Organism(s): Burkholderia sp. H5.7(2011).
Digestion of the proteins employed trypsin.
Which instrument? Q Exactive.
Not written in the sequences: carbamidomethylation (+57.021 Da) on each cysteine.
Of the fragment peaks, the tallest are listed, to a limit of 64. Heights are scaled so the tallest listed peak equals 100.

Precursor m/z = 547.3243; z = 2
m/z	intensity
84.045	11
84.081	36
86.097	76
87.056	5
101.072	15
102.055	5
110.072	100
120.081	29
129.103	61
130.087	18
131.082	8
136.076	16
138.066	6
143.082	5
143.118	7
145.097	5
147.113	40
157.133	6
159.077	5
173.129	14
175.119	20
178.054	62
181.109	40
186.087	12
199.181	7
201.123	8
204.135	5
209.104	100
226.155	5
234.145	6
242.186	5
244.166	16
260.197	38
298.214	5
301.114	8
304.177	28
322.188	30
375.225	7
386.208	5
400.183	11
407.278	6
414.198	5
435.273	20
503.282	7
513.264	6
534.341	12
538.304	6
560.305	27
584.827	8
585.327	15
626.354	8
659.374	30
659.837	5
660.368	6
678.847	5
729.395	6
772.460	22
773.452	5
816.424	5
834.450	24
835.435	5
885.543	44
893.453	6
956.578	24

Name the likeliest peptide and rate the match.
HALIVGGADLK [99%]

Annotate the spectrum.
209.104 is b2, 110.072 is imm. H, 86.097 is imm. L/I, 129.103 is y1-18, 885.543 is y9, 147.113 is y1, 181.109 is a2, 260.197 is y2, 84.081 is imm. K-17, 322.188 is b3, 659.374 is y7, 304.177 is b3-18, 560.305 is y6, 834.450 is b9, 956.578 is y10, 772.460 is y8, 435.273 is b4, 130.087 is y1-17, 186.087 is internal GGA, 534.341 is b5, 301.114 is internal GGAD, 503.282 is y5, 375.225 is y3, 407.278 is a4, 242.186 is y2-18, 298.214 is internal ALI

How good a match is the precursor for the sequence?
The error is +4.5 ppm, given a calculated m/z of 547.3218.

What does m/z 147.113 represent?
The ion y1 accounts for m/z 147.113: the last residue (K), charge 1+.